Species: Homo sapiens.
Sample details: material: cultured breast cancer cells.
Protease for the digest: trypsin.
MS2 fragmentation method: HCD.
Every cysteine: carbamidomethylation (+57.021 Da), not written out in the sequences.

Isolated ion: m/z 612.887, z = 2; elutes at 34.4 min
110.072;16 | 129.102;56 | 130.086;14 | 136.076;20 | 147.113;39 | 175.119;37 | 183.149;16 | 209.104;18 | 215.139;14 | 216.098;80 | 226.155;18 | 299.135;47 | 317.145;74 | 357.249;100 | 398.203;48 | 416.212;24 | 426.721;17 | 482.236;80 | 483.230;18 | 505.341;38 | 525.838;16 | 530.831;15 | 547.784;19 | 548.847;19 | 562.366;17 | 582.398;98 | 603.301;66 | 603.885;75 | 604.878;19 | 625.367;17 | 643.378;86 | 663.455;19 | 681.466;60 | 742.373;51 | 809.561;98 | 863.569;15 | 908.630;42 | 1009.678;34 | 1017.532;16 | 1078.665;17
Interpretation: TNTVKVPKPIK - confident
Modified residues: none | Molecular formula: C56H101N15O15 | Monoisotopic mass: 1223.7602 Da | Bond coverage: 8 of 10 | Protein match: Ketosamine-3-kinase (FN3KRP, Q9HA64) | Organism: Homo sapiens | Observed mass: 1223.759 Da | Residues the ladder does not order: P7-K8, P9-I10
Matched peaks:
m/z 129.102: y1-18
m/z 130.086: y1-17
m/z 147.113: y1
m/z 216.098: b2
m/z 226.155: internal-PK
m/z 299.135: b3-18
m/z 317.145: b3
m/z 357.249: y3
m/z 398.203: b4-18
m/z 416.212: b4
m/z 505.341: y9^2+
m/z 530.831: b10-18^2+
m/z 562.366: y10^2+
m/z 582.398: y5
m/z 603.885: precursor-18^2+
m/z 625.367: b6-18
m/z 643.378: b6
m/z 681.466: y6
m/z 809.561: y7
m/z 908.630: y8
m/z 1009.678: y9
m/z 1078.665: b10